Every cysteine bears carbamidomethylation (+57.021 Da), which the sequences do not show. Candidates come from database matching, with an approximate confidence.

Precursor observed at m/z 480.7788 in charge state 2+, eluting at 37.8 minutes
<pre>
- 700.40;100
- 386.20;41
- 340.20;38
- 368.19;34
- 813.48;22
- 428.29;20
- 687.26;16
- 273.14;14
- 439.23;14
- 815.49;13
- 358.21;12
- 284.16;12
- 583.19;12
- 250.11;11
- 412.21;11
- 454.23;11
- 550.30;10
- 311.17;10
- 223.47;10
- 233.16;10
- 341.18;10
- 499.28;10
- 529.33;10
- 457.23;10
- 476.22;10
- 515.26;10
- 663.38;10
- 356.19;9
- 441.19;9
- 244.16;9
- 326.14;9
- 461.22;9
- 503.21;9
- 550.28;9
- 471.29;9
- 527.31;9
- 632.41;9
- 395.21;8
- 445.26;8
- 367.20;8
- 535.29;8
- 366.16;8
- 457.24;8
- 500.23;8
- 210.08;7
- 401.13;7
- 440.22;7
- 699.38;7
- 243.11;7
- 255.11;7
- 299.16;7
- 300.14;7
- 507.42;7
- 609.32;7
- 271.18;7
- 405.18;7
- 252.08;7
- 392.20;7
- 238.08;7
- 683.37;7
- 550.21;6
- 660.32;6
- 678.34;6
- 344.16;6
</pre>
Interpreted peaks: 233.16 = a2 | 244.16 = y2 | 428.29 = y4 | 515.26 = b5-H2O | 683.37 = y7-NH3 | 699.38 = b7-H2O | 700.40 = y7 | 813.48 = y8
Top candidate: FLGNTLAPK (0.99)
Chemical formula: C45H73N11O12
Theoretical neutral mass: 959.5440 Da
Precursor mass error: -1.0 ppm
Intensity explained: 24%
Cleavages seen: 4 of 8
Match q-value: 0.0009
Order taken from the database: G3-T5, L6-A7, P8-K9

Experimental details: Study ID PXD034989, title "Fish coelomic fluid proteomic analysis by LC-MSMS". Digest: trypsin. Tandem mass spectra were obtained on timsTOF Pro.